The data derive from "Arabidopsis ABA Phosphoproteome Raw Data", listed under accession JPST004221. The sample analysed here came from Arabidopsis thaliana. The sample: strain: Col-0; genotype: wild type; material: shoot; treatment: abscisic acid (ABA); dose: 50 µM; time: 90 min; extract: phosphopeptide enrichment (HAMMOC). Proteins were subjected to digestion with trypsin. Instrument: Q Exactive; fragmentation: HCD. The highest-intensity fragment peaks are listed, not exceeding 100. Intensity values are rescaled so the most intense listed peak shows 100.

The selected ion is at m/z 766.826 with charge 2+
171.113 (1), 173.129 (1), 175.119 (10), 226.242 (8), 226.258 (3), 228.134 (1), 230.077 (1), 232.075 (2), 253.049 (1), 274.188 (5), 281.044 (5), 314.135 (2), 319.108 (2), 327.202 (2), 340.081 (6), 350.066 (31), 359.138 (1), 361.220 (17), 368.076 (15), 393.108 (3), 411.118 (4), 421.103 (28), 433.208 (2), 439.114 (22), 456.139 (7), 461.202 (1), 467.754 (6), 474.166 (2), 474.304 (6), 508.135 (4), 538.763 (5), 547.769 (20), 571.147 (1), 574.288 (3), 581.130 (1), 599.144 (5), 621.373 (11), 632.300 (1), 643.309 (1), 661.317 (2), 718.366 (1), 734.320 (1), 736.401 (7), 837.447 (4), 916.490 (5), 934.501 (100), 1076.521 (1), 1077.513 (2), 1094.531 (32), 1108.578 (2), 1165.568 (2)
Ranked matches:
1. C(+47.98)ESAC(+57.02)PTDFLSVR, probable
Modifications: trioxidation on C1 and carbamidomethylation on C5
Molecular formula: C61H97N17O25S2
Cleavages seen: 11 of 12
Taxon: Arabidopsis thaliana
Identified fragments: 175.12 (y1) | 274.19 (y2) | 361.22 (y3) | 474.30 (y4) | 621.37 (y5) | 736.40 (y6) | 837.45 (y7) | 934.50 (y8) | 467.75 (y8²⁺) | 1094.53 (y9) | 547.77 (y9²⁺) | 1165.57 (y10) | 281.04 (b2) | 368.08 (b3) | 439.11 (b4) | 599.14 (b5) | 916.49 (y8-H2O) | 1076.52 (y9-H2O) | 1077.51 (y9-NH3) | 538.76 (y9-H2O²⁺) | 574.29 (y10-H2O²⁺) | 350.07 (b3-H2O) | 421.10 (b4-H2O) | 581.13 (b5-H2O) | 253.05 (a2) | 340.08 (a3) | 411.12 (a4) | 571.15 (a5) | 232.08 (internal AC(+57.02)) | 314.14 (internal PTD) | 319.11 (internal SAC(+57.02)) | 359.14 (internal C(+57.02)PT) | 461.20 (internal PTDF) | 474.17 (internal C(+57.02)PTD) | 661.32 (internal PTDFLS)